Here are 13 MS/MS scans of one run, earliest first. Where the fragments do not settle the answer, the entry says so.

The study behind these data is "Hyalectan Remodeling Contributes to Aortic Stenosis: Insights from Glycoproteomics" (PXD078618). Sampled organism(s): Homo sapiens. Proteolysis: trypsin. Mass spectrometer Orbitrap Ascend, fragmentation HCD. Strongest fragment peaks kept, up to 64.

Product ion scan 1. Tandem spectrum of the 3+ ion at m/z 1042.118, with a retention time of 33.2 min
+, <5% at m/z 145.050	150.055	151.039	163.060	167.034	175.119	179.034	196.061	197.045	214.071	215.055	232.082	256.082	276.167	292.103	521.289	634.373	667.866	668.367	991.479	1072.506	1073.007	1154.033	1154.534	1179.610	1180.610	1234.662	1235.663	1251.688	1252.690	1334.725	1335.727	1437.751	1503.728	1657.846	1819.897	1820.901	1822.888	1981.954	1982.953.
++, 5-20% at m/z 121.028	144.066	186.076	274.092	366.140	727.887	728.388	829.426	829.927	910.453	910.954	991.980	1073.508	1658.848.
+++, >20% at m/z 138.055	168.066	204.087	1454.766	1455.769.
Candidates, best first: {"[TMTpro]-SELVN[Glycan:HexNAc3Hex6NeuAc1]ETR": "90%"}
Modified residues: a TMTpro tag on the N-terminus and an N-glycan of composition HexNAc3Hex6NeuAc1 on N5
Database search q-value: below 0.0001
Order taken from the database: S1-E2, V4-E6
Ion assignments: 138.06 -> ox HexNAc fragment, 204.09 -> ox HexNAc, 1455.77 -> Y1+i, 168.07 -> ox HexNAc-2H2O, 1454.77 -> Y1, 274.09 -> ox NeuAc-H2O, 186.08 -> ox HexNAc-H2O, 366.14 -> ox HexHexNAc, 829.93 -> Y2^2+i, 728.39 -> Y1^2+i, 727.89 -> Y1^2, 144.07 -> ox HexNAc fragment, 829.43 -> Y2^2, 910.45 -> Y3^2, 292.10 -> ox NeuAc, 991.48 -> Y4^2, 1657.85 -> Y2, 276.17 -> y2, 1252.69 -> Y0+i, 1819.90 -> Y3, 1981.95 -> Y4, 1251.69 -> Y0, 1072.51 -> Y5^2, 175.12 -> y1, 521.29 -> b2, 634.37 -> b3

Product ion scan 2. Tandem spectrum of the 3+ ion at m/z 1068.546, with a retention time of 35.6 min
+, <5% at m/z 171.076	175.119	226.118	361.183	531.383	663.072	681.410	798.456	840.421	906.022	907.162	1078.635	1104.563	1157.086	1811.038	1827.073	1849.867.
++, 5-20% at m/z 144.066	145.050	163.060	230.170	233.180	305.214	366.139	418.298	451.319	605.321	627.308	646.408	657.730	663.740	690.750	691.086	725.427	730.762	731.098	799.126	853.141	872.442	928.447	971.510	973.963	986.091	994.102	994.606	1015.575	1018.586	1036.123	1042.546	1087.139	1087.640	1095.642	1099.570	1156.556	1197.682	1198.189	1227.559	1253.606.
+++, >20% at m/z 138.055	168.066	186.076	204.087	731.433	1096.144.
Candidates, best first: {"[TMTpro]-LIDNN[Glycan:HexNAc2Hex5]K[TMTpro]TEK[TMTpro]": "90%"}
Modified residues: a TMTpro tag on the N-terminus, an N-glycan of composition HexNAc2Hex5 on N5, a TMTpro tag on K6 and a TMTpro tag on K9
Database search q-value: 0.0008
Order taken from the database: N4-K6, T7-E8
Ion assignments: 138.06 -> ox HexNAc fragment, 204.09 -> ox HexNAc, 731.43 -> Y1^3+2i, 168.07 -> ox HexNAc-2H2O, 186.08 -> ox HexNAc-H2O, 1095.64 -> Y1^2, 731.10 -> Y1^3+i, 994.61 -> Y0^2+i, 418.30 -> b1, 994.10 -> Y0^2, 730.76 -> Y1^3, 305.21 -> tag ion, 366.14 -> ox HexHexNAc, 144.07 -> ox HexNAc fragment, 646.41 -> b3, 451.32 -> y1, 531.38 -> b2, 663.07 -> Y0^3, 798.46 -> Y2^3, 681.41 -> y3

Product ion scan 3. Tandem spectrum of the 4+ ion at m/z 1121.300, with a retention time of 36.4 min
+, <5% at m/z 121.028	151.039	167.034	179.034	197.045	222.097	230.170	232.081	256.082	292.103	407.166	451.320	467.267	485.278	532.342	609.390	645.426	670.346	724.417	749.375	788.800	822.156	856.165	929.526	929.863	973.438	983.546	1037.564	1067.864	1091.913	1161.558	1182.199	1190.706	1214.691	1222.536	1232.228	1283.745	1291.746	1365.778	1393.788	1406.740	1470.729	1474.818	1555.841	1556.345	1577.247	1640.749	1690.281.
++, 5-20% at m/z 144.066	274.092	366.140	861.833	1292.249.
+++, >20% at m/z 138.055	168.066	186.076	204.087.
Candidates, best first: {"[TMTpro]-QVIQNVTHK[TMTpro]DSAK[TMTpro] plus an N-glycan near 2102 Da; its composition is open": "90%"}
Ion assignments: 138.06 -> ox HexNAc fragment, 204.09 -> ox HexNAc, 168.07 -> ox HexNAc-2H2O, 186.08 -> ox HexNAc-H2O, 366.14 -> ox HexHexNAc, 1292.25 -> Y1^2, 144.07 -> ox HexNAc fragment, 861.83 -> Y1^3, 929.86 -> Y2^3+i, 1556.35 -> Y4^2+i, 609.39 -> y3, 1190.71 -> Y0^2, 1393.79 -> Y2^2, 1474.82 -> Y3^2, 983.55 -> Y3^3, 929.53 -> Y2^3, 451.32 -> y1, 724.42 -> y4, 1037.56 -> Y4^3, 1555.84 -> Y4^2, 532.34 -> b2, 645.43 -> b3

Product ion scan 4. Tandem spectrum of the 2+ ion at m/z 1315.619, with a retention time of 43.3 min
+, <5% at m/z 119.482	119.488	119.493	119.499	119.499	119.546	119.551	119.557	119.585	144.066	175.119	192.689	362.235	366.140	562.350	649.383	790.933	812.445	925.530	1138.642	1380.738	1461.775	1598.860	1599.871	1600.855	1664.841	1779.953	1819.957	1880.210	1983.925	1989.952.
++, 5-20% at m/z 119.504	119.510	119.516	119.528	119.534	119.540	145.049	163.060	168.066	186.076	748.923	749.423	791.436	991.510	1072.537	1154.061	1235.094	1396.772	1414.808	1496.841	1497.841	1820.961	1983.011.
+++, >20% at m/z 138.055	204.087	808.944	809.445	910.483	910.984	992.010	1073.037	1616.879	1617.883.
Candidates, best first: {"[TMTpro]-GSLSYLN[Glycan:HexNAc2Hex5]VTR": "90%"}
Modified residues: a TMTpro tag on the N-terminus and an N-glycan of composition HexNAc2Hex5 on N7
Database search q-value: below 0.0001
Order taken from the database: S2-L3, N7-V8
Ion assignments: 1617.88 -> Y1+i, 138.06 -> ox HexNAc fragment, 1616.88 -> Y1, 910.98 -> Y2^2+i, 204.09 -> ox HexNAc, 809.45 -> Y1^2+i, 910.48 -> Y2^2, 808.94 -> Y1^2, 168.07 -> ox HexNAc-2H2O, 186.08 -> ox HexNAc-H2O, 991.51 -> Y3^2, 1072.54 -> Y4^2, 649.38 -> b4, 366.14 -> ox HexHexNAc, 144.07 -> ox HexNAc fragment, 1819.96 -> Y2, 175.12 -> y1, 362.24 -> b1, 562.35 -> b3, 1138.64 -> b8, 925.53 -> b6, 812.45 -> b5

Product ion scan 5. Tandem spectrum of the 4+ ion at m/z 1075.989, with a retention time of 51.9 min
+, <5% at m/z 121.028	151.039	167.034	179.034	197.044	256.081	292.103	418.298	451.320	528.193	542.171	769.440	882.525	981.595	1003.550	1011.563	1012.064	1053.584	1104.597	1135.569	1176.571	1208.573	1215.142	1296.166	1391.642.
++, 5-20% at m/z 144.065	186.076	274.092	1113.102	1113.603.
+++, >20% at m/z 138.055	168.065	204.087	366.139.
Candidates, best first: {"[TMTpro]-ITYSIVQTN[Glycan:HexNAc5Hex6NeuAc1]C[Carbamidomethyl]SK[TMTpro]": "90%"}
Modified residues: a TMTpro tag on the N-terminus, an N-glycan of composition HexNAc5Hex6NeuAc1 on N9, carbamidomethylation on C10 and a TMTpro tag on K12
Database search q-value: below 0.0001
Order taken from the database: T2-S4, Q7-S11
Ion assignments: 138.06 -> ox HexNAc fragment, 204.09 -> ox HexNAc, 168.07 -> ox HexNAc-2H2O, 366.14 -> ox HexHexNAc, 186.08 -> ox HexNAc-H2O, 274.09 -> ox NeuAc-H2O, 1113.60 -> Y1^2+i, 144.07 -> ox HexNAc fragment, 1113.10 -> Y1^2, 292.10 -> ox NeuAc, 1012.06 -> Y0^2+i, 418.30 -> b1, 882.53 -> b5, 769.44 -> b4, 981.60 -> b6, 451.32 -> y1, 1011.56 -> Y0^2, 528.19 -> ox Hex2HexNAc

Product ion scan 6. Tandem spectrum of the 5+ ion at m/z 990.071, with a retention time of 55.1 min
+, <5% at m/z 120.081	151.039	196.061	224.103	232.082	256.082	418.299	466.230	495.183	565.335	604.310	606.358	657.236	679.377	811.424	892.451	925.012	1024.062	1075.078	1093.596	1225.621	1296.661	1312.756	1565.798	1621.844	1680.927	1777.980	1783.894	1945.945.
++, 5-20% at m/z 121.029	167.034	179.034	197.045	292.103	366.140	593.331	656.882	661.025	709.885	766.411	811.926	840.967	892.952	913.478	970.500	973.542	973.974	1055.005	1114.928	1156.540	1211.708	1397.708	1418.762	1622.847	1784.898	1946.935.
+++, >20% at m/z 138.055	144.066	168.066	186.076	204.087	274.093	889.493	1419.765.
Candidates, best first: {"[TMTpro]-IM[Oxidation]NSFGPSAATPAPPGVDTPPPSRPEK[TMTpro] with O-linked sugar of composition HexNAc2Hex2NeuAc3 (+1603.551 Da); the site is not settled": "90%"}
Ion assignments: 138.06 -> ox HexNAc fragment, 204.09 -> ox HexNAc, 274.09 -> ox NeuAc-H2O, 889.49 -> y14^2, 186.08 -> ox HexNAc-H2O, 168.07 -> ox HexNAc-2H2O, 144.07 -> ox HexNAc fragment, 973.54 -> y16^2, 366.14 -> ox HexHexNAc, 593.33 -> y14^3, 292.10 -> ox NeuAc, 913.48 -> b5, 970.50 -> b6, 1114.93 -> Y0^3, 1397.71 -> b11, 840.97 -> y13^2, 1211.71 -> y8, 656.88 -> y9^2, 766.41 -> b4, 606.36 -> y8^2, 1312.76 -> y9, 1565.80 -> b13, 1777.98 -> y14, 1024.06 -> y17^2, 1296.66 -> b10, 418.30 -> b1, 120.08 -> immonium F, 466.23 -> int. PPGVD, 679.38 -> b3, 925.01 -> y15^2, 565.34 -> b2, 1225.62 -> b9, 1680.93 -> y13, 657.24 -> ox HexHexNAcNeuAc

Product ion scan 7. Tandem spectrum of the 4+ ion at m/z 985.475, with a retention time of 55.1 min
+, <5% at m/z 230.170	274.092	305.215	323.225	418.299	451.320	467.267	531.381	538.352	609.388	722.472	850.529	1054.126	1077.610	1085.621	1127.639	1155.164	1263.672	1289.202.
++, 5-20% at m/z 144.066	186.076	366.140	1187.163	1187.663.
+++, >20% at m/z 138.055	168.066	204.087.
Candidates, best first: {"[TMTpro]-ILNQTADM[Oxidation]LQLASK[TMTpro], glycosylated (about 1769 Da of glycan, composition uncertain)": "90%"}
Ion assignments: 138.06 -> ox HexNAc fragment, 204.09 -> ox HexNAc, 168.07 -> ox HexNAc-2H2O, 366.14 -> ox HexHexNAc, 186.08 -> ox HexNAc-H2O, 1187.66 -> Y1^2+i, 144.07 -> ox HexNAc fragment, 1187.16 -> Y1^2, 538.35 -> y2, 609.39 -> y3, 451.32 -> y1, 722.47 -> y4, 418.30 -> b1, 305.22 -> tag ion, 1085.62 -> Y0^2, 850.53 -> y5, 531.38 -> b2

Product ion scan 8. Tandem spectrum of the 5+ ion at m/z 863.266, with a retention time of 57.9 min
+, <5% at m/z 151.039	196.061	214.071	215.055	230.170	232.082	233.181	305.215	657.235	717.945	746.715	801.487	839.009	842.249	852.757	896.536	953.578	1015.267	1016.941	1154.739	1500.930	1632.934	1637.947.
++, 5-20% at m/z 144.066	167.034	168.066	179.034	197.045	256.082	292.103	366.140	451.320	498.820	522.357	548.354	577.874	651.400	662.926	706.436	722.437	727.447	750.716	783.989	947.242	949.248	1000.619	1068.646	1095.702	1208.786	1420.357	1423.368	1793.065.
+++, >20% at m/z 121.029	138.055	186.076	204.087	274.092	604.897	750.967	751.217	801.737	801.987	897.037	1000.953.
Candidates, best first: no peptide assigned

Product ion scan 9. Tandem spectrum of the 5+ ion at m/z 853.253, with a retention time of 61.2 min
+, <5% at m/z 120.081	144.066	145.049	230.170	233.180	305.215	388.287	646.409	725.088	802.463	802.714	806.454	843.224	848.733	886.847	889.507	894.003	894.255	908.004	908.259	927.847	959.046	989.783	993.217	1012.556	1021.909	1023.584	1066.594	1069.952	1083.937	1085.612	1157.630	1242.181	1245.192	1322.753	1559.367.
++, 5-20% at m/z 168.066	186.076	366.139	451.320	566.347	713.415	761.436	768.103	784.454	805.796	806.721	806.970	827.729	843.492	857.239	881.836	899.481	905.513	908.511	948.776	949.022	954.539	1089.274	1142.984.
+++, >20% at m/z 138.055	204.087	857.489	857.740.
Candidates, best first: {"[TMTpro]-LIDNN[Glycan:HexNAc2Hex3Fuc1]K[TMTpro]TEK[TMTpro]EILDAFDK[TMTpro] via the M+1 peak": "90%"}
Modified residues: a TMTpro tag on the N-terminus, an N-glycan of composition HexNAc2Hex3Fuc1 on N5, a TMTpro tag on K6, a TMTpro tag on K9 and a TMTpro tag on K17
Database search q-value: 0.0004
Order taken from the database: L1-D3, N4-K6, T7-I11
Ion assignments: 857.49 -> Y1^4+i, 857.74 -> Y1^4+2i, 138.06 -> ox HexNAc fragment, 204.09 -> ox HexNAc, 168.07 -> ox HexNAc-2H2O, 451.32 -> y1, 908.51 -> Y2^4+2i, 857.24 -> Y1^4, 566.35 -> y2, 186.08 -> ox HexNAc-H2O, 784.45 -> y4, 366.14 -> ox HexHexNAc, 713.42 -> y3, 899.48 -> y5, 144.07 -> ox HexNAc fragment, 120.08 -> immonium F, 908.26 -> Y2^4+i, 646.41 -> b3, 959.05 -> y11^2, 1012.56 -> y6, 305.22 -> tag ion, 908.00 -> Y2^4

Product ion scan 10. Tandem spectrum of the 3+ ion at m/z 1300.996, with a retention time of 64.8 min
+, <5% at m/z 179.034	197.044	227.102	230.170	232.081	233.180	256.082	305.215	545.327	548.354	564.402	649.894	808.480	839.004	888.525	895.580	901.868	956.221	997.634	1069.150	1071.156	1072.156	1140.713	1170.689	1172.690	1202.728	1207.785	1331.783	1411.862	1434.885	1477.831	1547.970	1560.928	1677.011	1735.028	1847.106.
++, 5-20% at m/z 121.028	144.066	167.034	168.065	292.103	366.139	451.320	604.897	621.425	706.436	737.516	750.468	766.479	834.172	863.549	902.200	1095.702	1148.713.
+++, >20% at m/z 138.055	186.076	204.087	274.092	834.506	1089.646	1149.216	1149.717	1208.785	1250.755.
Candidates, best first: {"[TMTpro]-K[TMTpro]SATVIPEIEGIK[TMTpro] plus O-linked sugar of composition HexNAc2Hex2NeuAc3 (+1603.551 Da), site not determined": "90%"}
Ion assignments: 1149.72 -> Y0^2+i, 1149.22 -> Y0^2, 204.09 -> ox HexNAc, 186.08 -> ox HexNAc-H2O, 1089.65 -> y7, 138.06 -> ox HexNAc fragment, 1250.76 -> Y1^2, 834.51 -> Y1^3+i, 274.09 -> ox NeuAc-H2O, 1208.79 -> b6, 144.07 -> ox HexNAc fragment, 451.32 -> y1, 766.48 -> Y0^3, 834.17 -> Y1^3, 621.43 -> y3, 366.14 -> ox HexHexNAc, 168.07 -> ox HexNAc-2H2O, 1095.70 -> b5, 604.90 -> b6^2, 292.10 -> ox NeuAc, 737.52 -> b1, 750.47 -> y4, 863.55 -> y5, 548.35 -> b5^2, 1847.11 -> b12, 564.40 -> y2, 1434.89 -> b8, 227.10 -> int. PE, 1202.73 -> y8, 1677.01 -> b10, 545.33 -> y7^2, 305.22 -> tag ion, 1547.97 -> b9, 1560.93 -> y12, 895.58 -> b3, 839.00 -> b10^2

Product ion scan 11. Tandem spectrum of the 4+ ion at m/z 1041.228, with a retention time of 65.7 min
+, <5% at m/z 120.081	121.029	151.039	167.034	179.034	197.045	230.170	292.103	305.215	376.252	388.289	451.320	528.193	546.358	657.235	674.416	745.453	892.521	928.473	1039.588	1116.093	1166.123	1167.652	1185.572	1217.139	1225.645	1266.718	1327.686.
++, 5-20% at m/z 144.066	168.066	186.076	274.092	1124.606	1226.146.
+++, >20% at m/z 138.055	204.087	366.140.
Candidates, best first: {"[TMTpro]-AGLQAFFQVQEC[Carbamidomethyl]N[Glycan:HexNAc4Hex5NeuAc1]K[TMTpro]": "90%"}
Modified residues: a TMTpro tag on the N-terminus, carbamidomethylation on C12, an N-glycan of composition HexNAc4Hex5NeuAc1 on N13 and a TMTpro tag on K14
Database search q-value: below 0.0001
Order taken from the database: G2-L3, Q10-N13
Ion assignments: 138.06 -> ox HexNAc fragment, 204.09 -> ox HexNAc, 366.14 -> ox HexHexNAc, 168.07 -> ox HexNAc-2H2O, 1226.15 -> Y1^2, 186.08 -> ox HexNAc-H2O, 274.09 -> ox NeuAc-H2O, 1124.61 -> Y0^2, 144.07 -> ox HexNAc fragment, 745.45 -> b5, 292.10 -> ox NeuAc, 892.52 -> b6, 674.42 -> b4, 1266.72 -> b9, 1327.69 -> Y2^2, 451.32 -> y1, 1167.65 -> b8, 1039.59 -> b7, 120.08 -> immonium F, 546.36 -> b3, 528.19 -> ox Hex2HexNAc, 376.25 -> b1, 305.22 -> tag ion, 657.24 -> ox HexHexNAcNeuAc, 928.47 -> y13-NH3^2

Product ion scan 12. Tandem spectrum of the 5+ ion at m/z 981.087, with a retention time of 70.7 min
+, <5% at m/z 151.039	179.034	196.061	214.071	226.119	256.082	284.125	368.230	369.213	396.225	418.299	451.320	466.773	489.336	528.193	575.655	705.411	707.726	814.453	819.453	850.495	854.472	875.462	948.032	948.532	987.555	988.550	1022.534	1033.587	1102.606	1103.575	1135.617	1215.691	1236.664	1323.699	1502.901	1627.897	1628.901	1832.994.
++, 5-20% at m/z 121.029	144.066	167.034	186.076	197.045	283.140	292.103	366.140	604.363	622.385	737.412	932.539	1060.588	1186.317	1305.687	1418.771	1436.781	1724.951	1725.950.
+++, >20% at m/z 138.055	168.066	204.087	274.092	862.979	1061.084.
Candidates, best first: unassigned

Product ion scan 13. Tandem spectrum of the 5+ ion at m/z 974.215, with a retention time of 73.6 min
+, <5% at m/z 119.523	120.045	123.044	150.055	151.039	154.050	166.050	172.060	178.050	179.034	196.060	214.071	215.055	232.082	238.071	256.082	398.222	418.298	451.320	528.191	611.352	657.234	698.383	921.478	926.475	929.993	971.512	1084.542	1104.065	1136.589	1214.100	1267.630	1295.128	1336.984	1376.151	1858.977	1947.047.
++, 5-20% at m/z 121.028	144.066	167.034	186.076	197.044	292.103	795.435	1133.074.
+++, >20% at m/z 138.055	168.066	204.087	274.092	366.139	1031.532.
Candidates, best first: {"[TMTpro]-LGNWSAMPSC[Carbamidomethyl]K[TMTpro], glycosylated (about 3008 Da of glycan, composition uncertain)": "90%"}
Ion assignments: 138.06 -> ox HexNAc fragment, 204.09 -> ox HexNAc, 274.09 -> ox NeuAc-H2O, 366.14 -> ox HexHexNAc, 168.07 -> ox HexNAc-2H2O, 1031.53 -> Y1^2, 186.08 -> ox HexNAc-H2O, 292.10 -> ox NeuAc, 795.44 -> y4, 144.07 -> ox HexNAc fragment, 1133.07 -> Y2^2, 1214.10 -> Y3^2, 1295.13 -> Y4^2, 657.23 -> ox HexHexNAcNeuAc, 929.99 -> Y0^2, 1858.98 -> Y0, 528.19 -> ox Hex2HexNAc, 418.30 -> b1, 398.22 -> y4^2, 451.32 -> y1, 1084.54 -> y7, 926.48 -> y5, 611.35 -> y2, 698.38 -> y3, 1376.15 -> Y5^2